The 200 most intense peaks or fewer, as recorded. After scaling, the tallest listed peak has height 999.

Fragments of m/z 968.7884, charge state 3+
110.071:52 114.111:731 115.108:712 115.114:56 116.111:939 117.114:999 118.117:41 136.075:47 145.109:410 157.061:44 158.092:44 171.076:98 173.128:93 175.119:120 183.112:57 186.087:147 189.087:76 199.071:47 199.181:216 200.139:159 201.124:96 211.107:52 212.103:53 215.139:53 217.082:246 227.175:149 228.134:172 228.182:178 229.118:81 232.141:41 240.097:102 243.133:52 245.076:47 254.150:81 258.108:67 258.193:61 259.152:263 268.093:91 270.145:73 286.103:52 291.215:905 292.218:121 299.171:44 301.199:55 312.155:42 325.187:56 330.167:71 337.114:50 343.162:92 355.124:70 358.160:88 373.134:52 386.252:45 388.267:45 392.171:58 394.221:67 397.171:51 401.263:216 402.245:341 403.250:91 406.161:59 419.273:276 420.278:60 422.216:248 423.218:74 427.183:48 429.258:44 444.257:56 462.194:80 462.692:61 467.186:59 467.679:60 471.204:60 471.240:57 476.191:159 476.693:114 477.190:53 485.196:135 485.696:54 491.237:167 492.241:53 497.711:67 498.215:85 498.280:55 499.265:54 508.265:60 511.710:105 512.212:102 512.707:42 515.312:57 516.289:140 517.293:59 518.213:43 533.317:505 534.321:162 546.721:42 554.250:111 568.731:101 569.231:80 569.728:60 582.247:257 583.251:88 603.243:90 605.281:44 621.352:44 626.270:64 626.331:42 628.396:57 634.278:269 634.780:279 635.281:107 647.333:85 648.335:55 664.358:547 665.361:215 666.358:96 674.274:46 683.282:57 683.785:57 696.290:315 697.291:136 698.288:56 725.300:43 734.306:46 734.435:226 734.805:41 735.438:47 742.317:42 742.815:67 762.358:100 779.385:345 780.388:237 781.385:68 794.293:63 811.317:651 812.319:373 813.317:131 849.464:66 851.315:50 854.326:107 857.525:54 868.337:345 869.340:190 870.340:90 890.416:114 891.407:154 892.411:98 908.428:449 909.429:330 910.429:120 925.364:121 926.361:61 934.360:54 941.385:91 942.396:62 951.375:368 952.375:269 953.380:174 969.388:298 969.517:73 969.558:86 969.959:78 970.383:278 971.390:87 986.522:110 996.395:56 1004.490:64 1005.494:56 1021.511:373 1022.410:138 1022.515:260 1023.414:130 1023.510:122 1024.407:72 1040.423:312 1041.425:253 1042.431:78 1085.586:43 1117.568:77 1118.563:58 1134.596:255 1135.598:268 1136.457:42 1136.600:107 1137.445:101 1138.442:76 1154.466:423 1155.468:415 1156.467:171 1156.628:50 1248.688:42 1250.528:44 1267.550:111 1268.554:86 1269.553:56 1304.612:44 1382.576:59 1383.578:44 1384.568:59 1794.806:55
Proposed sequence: [+144.1021]-NYC[+57.0215]NDGTANLDTSSILIEDMNQK[+144.1021] (prob. 0.99)
Modified residues: an iTRAQ 4-plex tag on the N-terminus, carbamidomethylation on C3 and an iTRAQ 4-plex tag on K23 | Calculated monoisotopic mass: 2903.3521 Da | Error: -3.0 ppm | Share of listed intensity explained: 73% | From protein: Prostate and testis expressed protein 13 (Pate13, D3YWX3) | Observed mass: 2903.343 Da
Fragment matches: reporter ion 114.111, reporter ion 115.108, reporter ion 115.114, reporter ion 116.111, reporter ion 117.114, reporter ion 13C 118.117, Y immonium 136.075, tag ion 145.109, internal-AN-CO 158.092, internal-TS-H2O 171.076, internal-SI-CO 173.128, internal-SI-H2O 183.112, internal-AN 186.087, internal-TS 189.087, internal-DT-H2O 199.071, internal-IL-CO 199.181, internal-NL-CO 200.139, internal-SI 201.124, internal-IE-CO 215.139, internal-DT 217.082, internal-IL 227.175, internal-NL 228.134, internal-LD 229.118, internal-IE 243.133, internal-ED 245.076, b1 259.152, y1 291.215, y1 13C 292.218, internal-ANL 299.171, internal-LDT-H2O 312.155, internal-LDT 330.167, internal-NLD 343.162, internal-IED 358.160, a2 394.221, y2-H2O 401.263, y2-NH3 402.245, y2-NH3 13C 403.250, y2 419.273, y2 13C 420.278, b2 422.216, b2 13C 423.218, y3-NH3 516.289, y3-NH3 13C 517.293, y3 533.317, y3 13C 534.321, a3 554.250, b3 582.247, b3 13C 583.251, y4-NH3 647.333, y4-NH3 13C 648.335, y4 664.358, y4 13C 665.361, b4 696.290, b4 13C 697.291, b4 13C2 698.288, y5-NH3 762.358, y5 779.385, y5 13C 780.388, y5 13C2 781.385, b5-NH3 794.293, b5 811.317, b5 13C 812.319, b5 13C2 813.317, b6-NH3 851.315, b6 868.337, b6 13C 869.340, b6 13C2 870.340, y6-H2O 890.416, y6-NH3 891.407, y6-NH3 13C 892.411, y6 908.428, y6 13C 909.429, y6 13C2 910.429, b7-H2O 951.375, b7-H2O 13C 952.375, b7-H2O 13C2 953.380, y7-NH3 1004.490, y7-NH3 13C 1005.494, y7 1021.511, b8-H2O 1022.410, y7 13C 1022.515, b8-H2O 13C 1023.414, y7 13C2 1023.510, b8 1040.423, b8 13C 1041.425, b8 13C2 1042.431, y8-NH3 1117.568, y8-NH3 13C 1118.563, y8 1134.596, y8 13C 1135.598, b9-H2O 1136.457, y8 13C2 1136.600, b9-NH3 1137.445, b9-NH3 13C 1138.442, b9 1154.466, b9 13C 1155.468, b9 13C2 1156.467, b10-NH3 1250.528, b10 1267.550, b10 13C 1268.554, b10 13C2 1269.553, b11 1382.576, b11 13C 1383.578

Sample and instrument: Sample from Mus musculus. Experimental condition: material: sperm; itraq mix: Cmtm4 knockout and wild type. Protease for the digest: trypsin. Instrument of acquisition: Q Exactive.